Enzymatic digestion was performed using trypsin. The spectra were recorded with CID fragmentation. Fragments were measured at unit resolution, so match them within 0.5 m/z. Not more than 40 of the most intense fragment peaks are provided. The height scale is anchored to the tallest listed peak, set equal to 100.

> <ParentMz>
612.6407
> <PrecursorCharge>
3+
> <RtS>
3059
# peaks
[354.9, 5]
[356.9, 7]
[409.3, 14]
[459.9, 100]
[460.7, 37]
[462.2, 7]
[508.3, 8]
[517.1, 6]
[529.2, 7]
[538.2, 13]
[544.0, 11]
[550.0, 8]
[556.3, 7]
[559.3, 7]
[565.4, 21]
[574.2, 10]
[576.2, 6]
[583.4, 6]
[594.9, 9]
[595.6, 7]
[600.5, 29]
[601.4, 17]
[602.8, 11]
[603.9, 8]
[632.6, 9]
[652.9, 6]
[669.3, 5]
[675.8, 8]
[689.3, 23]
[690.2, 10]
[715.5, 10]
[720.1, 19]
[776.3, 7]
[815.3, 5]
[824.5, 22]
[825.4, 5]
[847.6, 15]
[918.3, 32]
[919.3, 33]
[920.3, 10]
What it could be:
  STPSSVSTVSTIC[Carbamidomethyl]PGDLK, probability 0.90
Modifications: carbamidomethylation on C13; Explained intensity: 35%; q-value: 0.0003; Order taken from the database: S1-T2, P3-S5, S7-I12, P14-K18
Ion assignments: {"459.9": "b5", "529.2": "y5", "559.3": "b6", "565.4": "b12-H2O++", "574.2": "b12++", "689.3": "y6", "690.2": "y6 iso1", "815.3": "y16-H2O++", "824.5": "y16++"}